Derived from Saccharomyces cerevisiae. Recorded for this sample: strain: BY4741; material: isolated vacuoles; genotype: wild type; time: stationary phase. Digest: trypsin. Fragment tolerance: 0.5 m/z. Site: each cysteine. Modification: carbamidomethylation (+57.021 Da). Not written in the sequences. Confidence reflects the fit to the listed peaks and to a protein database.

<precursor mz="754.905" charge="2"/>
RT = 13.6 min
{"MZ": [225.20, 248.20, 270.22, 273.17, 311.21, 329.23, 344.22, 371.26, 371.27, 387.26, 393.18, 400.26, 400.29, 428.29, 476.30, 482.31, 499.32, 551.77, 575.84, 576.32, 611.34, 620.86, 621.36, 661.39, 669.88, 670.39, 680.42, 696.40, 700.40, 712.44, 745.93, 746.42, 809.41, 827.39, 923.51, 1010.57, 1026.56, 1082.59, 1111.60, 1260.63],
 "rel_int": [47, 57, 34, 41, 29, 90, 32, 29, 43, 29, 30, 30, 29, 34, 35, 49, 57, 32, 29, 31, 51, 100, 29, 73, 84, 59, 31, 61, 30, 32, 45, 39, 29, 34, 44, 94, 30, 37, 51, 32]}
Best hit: AVVTGASGGIGYEVTK
Confidence in the match: 90%
Theoretical neutral mass: 1507.7882 Da
Matched intensity: 40%
Bonds covered: 10 of 15
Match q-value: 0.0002
Protein match: NADPH-dependent 1-acyldihydroxyacetone phosphate reductase (AYR1, P40471)
Position in protein: 12-27
Precursor neutral mass: 1507.795 Da
Annotation: 248.20 -> y2 | 270.22 -> b3 | 371.27 -> b4 | 400.26 -> a5 | 428.29 -> b5 | 476.30 -> y4 | 499.32 -> b6 | 621.36 -> y5-H2O | 669.88 -> y14++ | 696.40 -> y6 | 700.40 -> b9 | 745.93 -> parent-H2O++ | 809.41 -> y7 | 923.51 -> y9 | 1010.57 -> y10